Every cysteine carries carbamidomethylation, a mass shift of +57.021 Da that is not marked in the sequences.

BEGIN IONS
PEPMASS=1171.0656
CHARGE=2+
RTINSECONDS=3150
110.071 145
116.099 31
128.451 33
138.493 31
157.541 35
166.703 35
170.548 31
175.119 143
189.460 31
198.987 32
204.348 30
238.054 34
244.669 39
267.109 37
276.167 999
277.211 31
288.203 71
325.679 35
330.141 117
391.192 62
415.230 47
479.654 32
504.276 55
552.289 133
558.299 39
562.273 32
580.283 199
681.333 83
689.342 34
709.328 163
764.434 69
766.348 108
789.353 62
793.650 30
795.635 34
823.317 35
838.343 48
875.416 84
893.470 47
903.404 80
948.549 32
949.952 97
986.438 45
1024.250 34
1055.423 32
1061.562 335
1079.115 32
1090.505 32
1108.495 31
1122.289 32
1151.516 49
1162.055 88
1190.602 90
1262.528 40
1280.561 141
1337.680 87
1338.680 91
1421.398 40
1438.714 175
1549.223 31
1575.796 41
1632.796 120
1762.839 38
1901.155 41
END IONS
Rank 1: SGQGLHEGHTFEPAEFIIDTR [almost certain]
Theoretical neutral mass: 2340.1135 Da
Error: +1.4 ppm
Matched intensity: 77%
Species: Homo sapiens
Measured neutral mass: 2340.117 Da
Order taken from the database: S1-G4, P13-A14, F16-I17
Peak identities: H immonium = 110.071, y1 = 175.119, internal HE = 267.109, y2 = 276.167, b4 = 330.141, y3 = 391.192, y4 = 504.276, a6 = 552.289, b6-H2O = 562.273, b6 = 580.283, a7 = 681.333, b7 = 709.328, y6 = 764.434, b8 = 766.348, b15^2 = 789.353, a9 = 875.416, y7 = 893.470, b9 = 903.404, y16^2 = 949.952, b10-H2O = 986.438, y9 = 1061.562, b11 = 1151.516, p-H2O^2 = 1162.055, y10 = 1190.602, b12 = 1280.561, y11 = 1337.680, y11 M+1 = 1338.680, y12 = 1438.714, y13 = 1575.796, y14 = 1632.796

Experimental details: Species sampled: Homo sapiens. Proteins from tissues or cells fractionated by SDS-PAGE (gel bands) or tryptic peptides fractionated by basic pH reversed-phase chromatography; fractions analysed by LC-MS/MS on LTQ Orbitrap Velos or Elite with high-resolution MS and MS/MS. Conditions of this sample: clinical group: histologically normal; time: adult; material: lung; extract: basic reversed-phase peptide fractionation; method: basic reversed-phase fractionation, LTQ Orbitrap Velos; fraction: 08. Ions fragmented via HCD.